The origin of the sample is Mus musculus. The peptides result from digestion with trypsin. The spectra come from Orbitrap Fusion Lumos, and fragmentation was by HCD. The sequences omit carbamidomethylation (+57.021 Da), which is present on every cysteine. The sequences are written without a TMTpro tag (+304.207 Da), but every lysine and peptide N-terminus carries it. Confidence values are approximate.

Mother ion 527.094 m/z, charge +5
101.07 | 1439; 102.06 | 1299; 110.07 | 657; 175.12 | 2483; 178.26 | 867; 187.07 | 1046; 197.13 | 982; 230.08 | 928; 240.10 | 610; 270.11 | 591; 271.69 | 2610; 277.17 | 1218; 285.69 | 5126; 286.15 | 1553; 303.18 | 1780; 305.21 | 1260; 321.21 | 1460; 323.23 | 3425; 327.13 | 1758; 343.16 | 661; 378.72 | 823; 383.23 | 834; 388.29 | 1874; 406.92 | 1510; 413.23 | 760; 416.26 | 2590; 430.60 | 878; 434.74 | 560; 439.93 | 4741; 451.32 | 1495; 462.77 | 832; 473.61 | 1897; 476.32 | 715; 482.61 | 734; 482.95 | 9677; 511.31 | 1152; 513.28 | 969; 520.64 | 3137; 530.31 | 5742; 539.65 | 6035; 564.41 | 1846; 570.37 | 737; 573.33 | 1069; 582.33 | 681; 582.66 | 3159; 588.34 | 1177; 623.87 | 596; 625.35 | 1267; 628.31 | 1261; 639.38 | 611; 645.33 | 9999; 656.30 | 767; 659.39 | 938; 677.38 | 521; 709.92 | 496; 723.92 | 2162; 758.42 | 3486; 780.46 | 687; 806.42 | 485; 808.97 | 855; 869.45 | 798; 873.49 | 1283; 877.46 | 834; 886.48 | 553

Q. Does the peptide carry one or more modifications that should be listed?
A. The answer is no.

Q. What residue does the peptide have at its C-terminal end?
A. Arginine (R).

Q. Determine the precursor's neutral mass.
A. 2630.434 Da; that is (m/z − 1.00728) times 5.

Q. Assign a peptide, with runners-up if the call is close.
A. KHADSVAELGEQIDNLQR
Assignment confidence: near certain, 99%
Alternatives: n/a

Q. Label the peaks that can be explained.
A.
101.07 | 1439 [imm(Q)]; 102.06 | 1299 [imm(E)]; 110.07 | 657 [imm(H)]; 175.12 | 2483 [y1]; 178.26 | 867 [unassigned]; 187.07 | 1046 [int(AD)]; 197.13 | 982 [unassigned]; 230.08 | 928 [int(DN)]; 240.10 | 610 [unassigned]; 270.11 | 591 [unassigned]; 271.69 | 2610 [unassigned]; 277.17 | 1218 [unassigned]; 285.69 | 5126 [unassigned]; 286.15 | 1553 [y2-17]; 303.18 | 1780 [y2]; 305.21 | 1260 [tag ion]; 321.21 | 1460 [unassigned]; 323.23 | 3425 [unassigned]; 327.13 | 1758 [unassigned]; 343.16 | 661 [int(IDN)]; 378.72 | 823 [unassigned]; 383.23 | 834 [b5^3]; 388.29 | 1874 [unassigned]; 406.92 | 1510 [unassigned]; 413.23 | 760 [unassigned]; 416.26 | 2590 [unassigned]; 430.60 | 878 [unassigned]; 434.74 | 560 [y7-18^2]; 439.93 | 4741 [b7^3]; 451.32 | 1495 [unassigned]; 462.77 | 832 [unassigned]; 473.61 | 1897 [unassigned]; 476.32 | 715 [unassigned]; 482.61 | 734 [unassigned]; 482.95 | 9677 [b8^3]; 511.31 | 1152 [unassigned]; 513.28 | 969 [y4-17]; 520.64 | 3137 [b9^3]; 530.31 | 5742 [y4]; 539.65 | 6035 [b10^3]; 564.41 | 1846 [unassigned]; 570.37 | 737 [unassigned]; 573.33 | 1069 [unassigned]; 582.33 | 681 [unassigned]; 582.66 | 3159 [b11^3]; 588.34 | 1177 [unassigned]; 623.87 | 596 [b6^2]; 625.35 | 1267 [b12^3]; 628.31 | 1261 [y5-17]; 639.38 | 611 [unassigned]; 645.33 | 9999 [y5]; 656.30 | 767 [unassigned]; 659.39 | 938 [b7^2]; 677.38 | 521 [unassigned]; 709.92 | 496 [unassigned]; 723.92 | 2162 [b8^2]; 758.42 | 3486 [y6]; 780.46 | 687 [b9^2]; 806.42 | 485 [unassigned]; 808.97 | 855 [b10^2]; 869.45 | 798 [y7-17]; 873.49 | 1283 [b11^2]; 877.46 | 834 [unassigned]; 886.48 | 553 [y7]

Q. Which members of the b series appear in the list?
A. b5, b6, b7, b8, b9, b10, b11 and b12.